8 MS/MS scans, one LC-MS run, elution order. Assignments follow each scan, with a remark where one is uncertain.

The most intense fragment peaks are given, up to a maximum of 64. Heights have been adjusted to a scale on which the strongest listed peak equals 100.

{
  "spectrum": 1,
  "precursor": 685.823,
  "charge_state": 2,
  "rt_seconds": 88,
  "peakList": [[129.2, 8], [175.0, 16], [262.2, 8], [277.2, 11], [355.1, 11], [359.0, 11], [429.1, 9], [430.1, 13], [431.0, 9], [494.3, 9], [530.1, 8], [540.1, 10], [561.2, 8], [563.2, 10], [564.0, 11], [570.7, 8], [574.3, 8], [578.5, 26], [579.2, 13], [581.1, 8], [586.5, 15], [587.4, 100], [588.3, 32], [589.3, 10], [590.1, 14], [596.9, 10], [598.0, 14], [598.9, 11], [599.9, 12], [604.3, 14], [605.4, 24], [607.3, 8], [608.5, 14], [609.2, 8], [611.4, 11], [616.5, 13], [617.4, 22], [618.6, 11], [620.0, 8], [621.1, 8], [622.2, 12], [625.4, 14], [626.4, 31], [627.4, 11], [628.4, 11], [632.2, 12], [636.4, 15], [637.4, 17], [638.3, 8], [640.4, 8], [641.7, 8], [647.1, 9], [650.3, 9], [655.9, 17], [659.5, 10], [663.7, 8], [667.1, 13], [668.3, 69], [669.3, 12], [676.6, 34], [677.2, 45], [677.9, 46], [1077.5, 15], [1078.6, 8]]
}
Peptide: HRAETQ[Deamidated]EQQSR
How sure: about even, 50%
Other candidates: HRAETQEQQ[Deamidated]SR (less likely, 25%); HRAETQEQ[Deamidated]QSR (less likely, 20%)
The doubt is over which residue is modified.
Source protein: G-protein coupled receptor 37-like 1 (GPR37L1, O60883) | Protein's organism: Homo sapiens
Ion assignments for the first candidate: 677.2: parent-H2O++, 617.4: y10++, 175.0: y1, 1077.5: y9, 277.2: b2-NH3, 494.3: b4, 262.2: y2, 530.1: y9-H2O++, 1078.6: y9 iso1

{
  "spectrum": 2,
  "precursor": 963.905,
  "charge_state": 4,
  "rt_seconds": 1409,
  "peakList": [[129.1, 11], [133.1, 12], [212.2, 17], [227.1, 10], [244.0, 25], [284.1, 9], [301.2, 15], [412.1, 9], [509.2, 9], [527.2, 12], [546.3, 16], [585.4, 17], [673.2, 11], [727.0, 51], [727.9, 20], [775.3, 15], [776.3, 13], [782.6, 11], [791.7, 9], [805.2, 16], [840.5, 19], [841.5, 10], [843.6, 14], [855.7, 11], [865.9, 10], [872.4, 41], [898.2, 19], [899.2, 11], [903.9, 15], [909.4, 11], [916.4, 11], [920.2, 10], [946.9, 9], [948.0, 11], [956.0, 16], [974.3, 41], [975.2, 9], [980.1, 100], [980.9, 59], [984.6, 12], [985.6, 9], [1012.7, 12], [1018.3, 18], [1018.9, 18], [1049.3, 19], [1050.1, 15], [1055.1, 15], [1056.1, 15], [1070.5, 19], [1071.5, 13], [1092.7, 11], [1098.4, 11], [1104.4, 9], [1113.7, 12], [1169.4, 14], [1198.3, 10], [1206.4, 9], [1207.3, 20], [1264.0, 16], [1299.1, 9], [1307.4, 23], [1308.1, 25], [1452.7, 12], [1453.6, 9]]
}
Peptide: DQGNQ[Deamidated]EQDPNISNGEEEEEKEPGEVGTHNDNQER
How sure: about even, 60%
Other candidates: DQGN[Deamidated]QEQDPNISNGEEEEEKEPGEVGTHNDNQER (less likely, 25%); DQGNQEQDPNISN[Deamidated]GEEEEEKEPGEVGTHNDNQER (less likely, 10%)
The doubt is over which residue is modified.
Source protein: SPARC-like protein 1 (SPARCL1, Q14515) | Protein's organism: Homo sapiens
Ion assignments for the first candidate: 980.1: y26+++, 727.0: y13++, 244.0: b2, 1307.4: y23++, 1049.3: y18++, 1070.5: y9, 1018.3: y27+++, 585.4: y10++, 546.3: y4, 1264.0: y22++, 775.3: y6, 301.2: b3, 1071.5: y9 iso1, 1113.7: y19++, 1452.7: y13, 527.2: b5-NH3, 984.6: y17++, 855.7: y15++, 673.2: b6, 916.4: b8, 920.2: y16++, 227.1: b2-NH3, 1453.6: y13 iso1, 284.1: b3-NH3, 1206.4: y21++

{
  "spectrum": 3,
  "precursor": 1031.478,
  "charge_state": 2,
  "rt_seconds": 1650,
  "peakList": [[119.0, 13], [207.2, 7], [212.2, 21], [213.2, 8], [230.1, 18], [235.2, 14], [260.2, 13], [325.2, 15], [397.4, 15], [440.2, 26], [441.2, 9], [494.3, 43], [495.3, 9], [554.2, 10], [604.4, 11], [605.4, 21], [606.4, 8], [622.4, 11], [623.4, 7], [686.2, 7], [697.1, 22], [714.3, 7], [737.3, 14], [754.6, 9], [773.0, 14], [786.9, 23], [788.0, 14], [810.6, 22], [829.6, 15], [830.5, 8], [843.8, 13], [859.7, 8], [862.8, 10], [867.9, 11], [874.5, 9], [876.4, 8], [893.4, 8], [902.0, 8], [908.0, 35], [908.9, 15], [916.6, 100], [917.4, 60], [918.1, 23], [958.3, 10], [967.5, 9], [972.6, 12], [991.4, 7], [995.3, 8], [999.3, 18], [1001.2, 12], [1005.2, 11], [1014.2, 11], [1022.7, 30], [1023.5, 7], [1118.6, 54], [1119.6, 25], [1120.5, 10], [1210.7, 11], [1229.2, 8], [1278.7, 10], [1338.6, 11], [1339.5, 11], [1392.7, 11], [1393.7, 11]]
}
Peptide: TQPNLDN[Deamidated]C[Carbamidomethyl]PFHDQPHLK
How sure: about even, 60%
Other candidates: TQPNLDNC[Carbamidomethyl]PFHDQPHLK picked at isotope +1 (less likely, 25%); TQPN[Deamidated]LDNC[Carbamidomethyl]PFHDQPHLK (less likely, 5%)
Source protein: Cystatin-C (CST3, P01034) | Protein's organism: Homo sapiens
Ion assignments for the first candidate: 916.6: y15++, 1118.6: y9, 494.3: y4, 908.0: y15-H2O++, 1022.7: parent-H2O++, 1119.6: y9 iso1, 212.2: b2-H2O, 605.4: y5-NH3, 230.1: b2, 397.4: y3, 737.3: y6, 260.2: y2, 622.4: y5, 604.4: y5-H2O, 1393.7: y11, 1278.7: y10, 554.2: b5, 874.5: y7, 441.2: b4, 495.3: y4 iso1, 902.0: b15++, 606.4: y5-NH3 iso1

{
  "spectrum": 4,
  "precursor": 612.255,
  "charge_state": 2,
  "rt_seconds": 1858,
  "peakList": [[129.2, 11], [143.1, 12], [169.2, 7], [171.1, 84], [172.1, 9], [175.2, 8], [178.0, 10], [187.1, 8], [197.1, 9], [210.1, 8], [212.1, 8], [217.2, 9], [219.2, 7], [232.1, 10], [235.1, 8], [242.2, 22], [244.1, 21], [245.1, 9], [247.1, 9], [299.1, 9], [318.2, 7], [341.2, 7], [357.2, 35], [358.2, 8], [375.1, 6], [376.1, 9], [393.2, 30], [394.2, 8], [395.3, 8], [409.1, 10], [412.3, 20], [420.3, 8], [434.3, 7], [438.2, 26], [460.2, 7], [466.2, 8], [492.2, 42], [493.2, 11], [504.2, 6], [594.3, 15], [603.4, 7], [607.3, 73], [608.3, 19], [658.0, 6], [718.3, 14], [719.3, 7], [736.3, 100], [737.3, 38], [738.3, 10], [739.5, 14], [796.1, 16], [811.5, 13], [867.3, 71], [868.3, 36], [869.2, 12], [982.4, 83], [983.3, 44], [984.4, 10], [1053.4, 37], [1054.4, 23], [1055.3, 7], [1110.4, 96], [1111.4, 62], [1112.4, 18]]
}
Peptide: unassigned

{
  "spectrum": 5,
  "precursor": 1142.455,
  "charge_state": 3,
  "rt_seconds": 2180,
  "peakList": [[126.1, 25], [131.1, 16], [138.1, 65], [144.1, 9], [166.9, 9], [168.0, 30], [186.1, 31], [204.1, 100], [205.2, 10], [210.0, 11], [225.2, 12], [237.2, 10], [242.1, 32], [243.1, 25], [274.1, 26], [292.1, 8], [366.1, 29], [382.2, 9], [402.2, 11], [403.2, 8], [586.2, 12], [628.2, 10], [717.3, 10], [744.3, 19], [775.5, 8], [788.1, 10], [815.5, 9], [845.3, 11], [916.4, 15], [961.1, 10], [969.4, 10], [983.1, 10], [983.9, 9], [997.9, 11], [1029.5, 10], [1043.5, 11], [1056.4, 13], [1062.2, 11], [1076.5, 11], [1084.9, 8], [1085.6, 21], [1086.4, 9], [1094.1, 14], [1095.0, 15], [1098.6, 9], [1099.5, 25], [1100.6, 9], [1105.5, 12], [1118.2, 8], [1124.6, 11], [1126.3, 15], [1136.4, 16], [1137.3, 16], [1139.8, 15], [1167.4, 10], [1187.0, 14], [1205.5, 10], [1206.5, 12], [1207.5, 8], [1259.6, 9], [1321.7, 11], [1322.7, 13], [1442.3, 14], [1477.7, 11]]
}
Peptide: IQC[Carbamidomethyl]AAGYEQSEHN[Deamidated]VC[Carbamidomethyl]Q[Deamidated]DIDEC[Carbamidomethyl]TAGTHNC[Carbamidomethyl]R
How sure: less likely, 25%
Other candidates: IQ[Deamidated]C[Carbamidomethyl]AAGYEQ[Deamidated]SEHNVC[Carbamidomethyl]QDIDEC[Carbamidomethyl]TAGTHNC[Carbamidomethyl]R (less likely, 15%); IQ[Deamidated]C[Carbamidomethyl]AAGYEQSEHNVC[Carbamidomethyl]Q[Deamidated]DIDEC[Carbamidomethyl]TAGTHNC[Carbamidomethyl]R (less likely, 10%); IQC[Carbamidomethyl]AAGYEQ[Deamidated]SEHNVC[Carbamidomethyl]Q[Deamidated]DIDEC[Carbamidomethyl]TAGTHNC[Carbamidomethyl]R (less likely, 10%)
The doubt is over which residue is modified.
Ion assignments for the first candidate: 242.1: b2, 168.0: y2++, 744.3: y6, 1095.0: y18++, 916.4: y8, 225.2: y3++ or b2-NH3, 586.2: y4, 402.2: b3, 1076.5: y9, 845.3: y21+++, 1062.2: y27+++, 1205.5: y10, 717.3: y12++, 815.5: y7

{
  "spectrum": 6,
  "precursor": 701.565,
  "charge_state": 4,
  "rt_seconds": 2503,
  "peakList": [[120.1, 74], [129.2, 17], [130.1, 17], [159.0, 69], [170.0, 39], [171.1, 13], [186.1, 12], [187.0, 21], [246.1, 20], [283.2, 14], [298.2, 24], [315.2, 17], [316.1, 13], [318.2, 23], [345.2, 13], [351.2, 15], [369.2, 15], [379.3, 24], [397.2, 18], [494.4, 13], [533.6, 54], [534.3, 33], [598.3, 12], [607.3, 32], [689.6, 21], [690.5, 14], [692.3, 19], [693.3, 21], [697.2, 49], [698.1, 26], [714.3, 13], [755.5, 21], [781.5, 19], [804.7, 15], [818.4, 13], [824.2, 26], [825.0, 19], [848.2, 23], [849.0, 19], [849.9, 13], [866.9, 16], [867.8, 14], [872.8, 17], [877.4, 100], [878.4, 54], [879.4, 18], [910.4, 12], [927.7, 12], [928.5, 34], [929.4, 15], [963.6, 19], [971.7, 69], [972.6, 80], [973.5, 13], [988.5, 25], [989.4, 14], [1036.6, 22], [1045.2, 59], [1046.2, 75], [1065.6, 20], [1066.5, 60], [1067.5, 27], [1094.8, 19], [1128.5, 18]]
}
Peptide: WQQ[Deamidated]GNVFSC[Carbamidomethyl]SVMHEALHNHYTQ[Deamidated]K
How sure: about even, 40%
Other candidates: WQQ[Deamidated]GNVFSC[Carbamidomethyl]SVMHEALHN[Deamidated]HYTQK (less likely, 20%); WQQGN[Deamidated]VFSC[Carbamidomethyl]SVMHEALHNHYTQ[Deamidated]K (less likely, 15%); WQQGN[Deamidated]VFSC[Carbamidomethyl]SVMHEALHN[Deamidated]HYTQK (less likely, 5%)
The doubt is over which residue is modified.
Ion assignments for the first candidate: 120.1: immonium F, 159.0: immonium W, 971.7: y16++, 1045.2: y17++, 697.2: parent-H2O++++, 928.5: y7 or y15++, 298.2: b2-NH3, 755.5: y12++ or b19+++, 315.2: b2, 130.1: y1-NH3, 129.2: y1-H2O, 714.3: b6, 910.4: y7-H2O, 598.3: b5-NH3 or b10++

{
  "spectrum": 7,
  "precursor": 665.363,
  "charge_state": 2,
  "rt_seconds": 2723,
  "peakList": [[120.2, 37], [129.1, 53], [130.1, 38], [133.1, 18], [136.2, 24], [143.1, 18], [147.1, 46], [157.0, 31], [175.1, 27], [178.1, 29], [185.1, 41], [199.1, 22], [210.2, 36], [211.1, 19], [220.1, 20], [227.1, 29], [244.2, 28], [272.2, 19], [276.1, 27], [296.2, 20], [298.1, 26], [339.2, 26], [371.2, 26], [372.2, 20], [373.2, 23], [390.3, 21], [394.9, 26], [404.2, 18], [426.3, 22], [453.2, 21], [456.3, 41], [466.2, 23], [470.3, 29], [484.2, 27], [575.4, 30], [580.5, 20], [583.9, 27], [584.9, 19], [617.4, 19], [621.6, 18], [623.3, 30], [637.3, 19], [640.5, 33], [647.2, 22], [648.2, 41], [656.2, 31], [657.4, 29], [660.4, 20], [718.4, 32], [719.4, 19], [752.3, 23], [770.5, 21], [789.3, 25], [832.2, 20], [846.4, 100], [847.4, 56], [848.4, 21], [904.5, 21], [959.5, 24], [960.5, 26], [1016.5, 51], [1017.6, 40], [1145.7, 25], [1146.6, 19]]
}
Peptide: SPQ[Deamidated]GLGAFTPVVR
How sure: almost certain, 98%
Other candidates: -
Mods: deamidation on Q3 | Elemental formula: C60H96N16O18 | Monoisotopic mass: 1328.7089 Da | Source protein: Receptor-type tyrosine-protein phosphatase S (PTPRS, Q13332) | Protein's organism: Homo sapiens
Ion assignments: 846.4: y8, 847.4: y8 iso1, 1016.5: y10, 456.3: a5, 185.1: b2, 1017.6: y10 iso1, 120.2: immonium F, 718.4: y6, 157.0: a2 or y1-H2O, 656.2: parent-H2O++, 470.3: y4, 175.1: y1, 484.2: b5, 371.2: b4, 789.3: y7, 1145.7: y11, 959.5: y9, 373.2: y3, 466.2: b5-H2O, 296.2: b3-H2O, 719.4: y6 iso1, 1146.6: y11 iso1

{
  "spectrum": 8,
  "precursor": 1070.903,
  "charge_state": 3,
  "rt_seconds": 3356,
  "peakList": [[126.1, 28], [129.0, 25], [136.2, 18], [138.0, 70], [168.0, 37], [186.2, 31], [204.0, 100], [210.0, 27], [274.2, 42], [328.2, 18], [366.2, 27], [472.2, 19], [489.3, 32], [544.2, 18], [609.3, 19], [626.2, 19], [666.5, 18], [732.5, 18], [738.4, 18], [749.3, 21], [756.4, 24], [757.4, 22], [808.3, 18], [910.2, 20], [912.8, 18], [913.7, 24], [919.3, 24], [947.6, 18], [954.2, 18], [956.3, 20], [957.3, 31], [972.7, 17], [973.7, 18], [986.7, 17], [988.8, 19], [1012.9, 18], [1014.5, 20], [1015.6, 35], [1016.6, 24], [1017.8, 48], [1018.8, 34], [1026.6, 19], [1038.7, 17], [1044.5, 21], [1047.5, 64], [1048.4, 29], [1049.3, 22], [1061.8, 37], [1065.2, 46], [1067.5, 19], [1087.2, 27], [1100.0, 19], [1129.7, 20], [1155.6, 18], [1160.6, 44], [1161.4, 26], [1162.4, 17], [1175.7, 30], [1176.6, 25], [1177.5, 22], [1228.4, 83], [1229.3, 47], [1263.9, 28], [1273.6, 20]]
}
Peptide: LGTGENLAPWHPIKPGGVLILGQ[Deamidated]EQDTVGGR
How sure: more likely than not, 80%
Other candidates: -
Ion assignments: 1228.4: y23++, 1047.5: y10, 1065.2: parent-H2O+++, 1160.6: y11, 489.3: y5, 1175.7: b23++, 1048.4: y10 iso1, 1263.9: y24++, 1161.4: y11 iso1, 756.4: b8, 1014.5: y29+++, 1273.6: y12 or b12, 472.2: y5-NH3, 609.3: y18+++ or b18+++, 732.5: y7, 544.2: a6, 738.4: b8-H2O

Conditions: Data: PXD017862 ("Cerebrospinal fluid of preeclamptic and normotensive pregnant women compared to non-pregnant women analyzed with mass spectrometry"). Organism of origin: Homo sapiens. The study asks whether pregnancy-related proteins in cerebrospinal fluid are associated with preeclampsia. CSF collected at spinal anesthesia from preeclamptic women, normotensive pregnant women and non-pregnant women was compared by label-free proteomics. CSF (1 mL) taken before anesthetic administration, centrifuged within one hour, stored at -80 °C; label-free LC-MS/MS on an Orbitrap Fusion Lumos. The sample was digested using trypsin. The fragmentation method was HCD, and the measurements were made on Orbitrap Fusion Lumos. MS2 resolution: low (0.5 m/z tolerance).